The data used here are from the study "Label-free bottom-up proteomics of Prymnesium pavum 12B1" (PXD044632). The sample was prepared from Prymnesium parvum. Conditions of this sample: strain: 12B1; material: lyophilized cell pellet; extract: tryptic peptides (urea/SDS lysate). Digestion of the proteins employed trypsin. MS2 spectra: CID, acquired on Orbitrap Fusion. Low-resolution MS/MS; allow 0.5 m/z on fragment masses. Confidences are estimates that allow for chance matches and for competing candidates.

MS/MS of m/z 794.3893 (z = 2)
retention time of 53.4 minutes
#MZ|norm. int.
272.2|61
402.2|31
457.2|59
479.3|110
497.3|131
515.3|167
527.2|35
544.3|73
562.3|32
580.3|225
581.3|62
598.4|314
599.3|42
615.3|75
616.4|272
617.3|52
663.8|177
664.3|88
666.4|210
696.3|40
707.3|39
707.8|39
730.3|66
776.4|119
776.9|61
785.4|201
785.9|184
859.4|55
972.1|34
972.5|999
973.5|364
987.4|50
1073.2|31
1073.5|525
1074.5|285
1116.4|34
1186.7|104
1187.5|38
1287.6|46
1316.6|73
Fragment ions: 272.2 is y2, 457.2 is y5, 544.3 is y6, 615.3 is y7, 972.5 is y10, 1073.5 is y11, 1186.7 is y12, 1287.6 is y13, 402.2 is b5, 515.3 is b6, 616.4 is b7, 1316.6 is b15, 527.2 is y6-NH3, 497.3 is b6-H2O, 598.4 is b7-H2O, 785.4 is prec-H2O++, 617.3 is b7 isotope, 1074.5 is y11 isotope, 1187.5 is y12 isotope
Suggested sequence: AAASTLTPMEASGGAPR
How sure: 99%
Competing matches: none in contention
PTMs: none; Precursor error: -5.2 ppm; Explained intensity: 63%; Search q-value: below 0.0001; Protein match: Uncharacterized protein (AB1Y20_012930, A0AB34IMR4); Residues: 269-285; Taxon: Prymnesium parvum; Precursor neutral mass: 1586.764 Da; Stretches of unproven order: A1-S4, P8-E10, G13-A15, P16-R17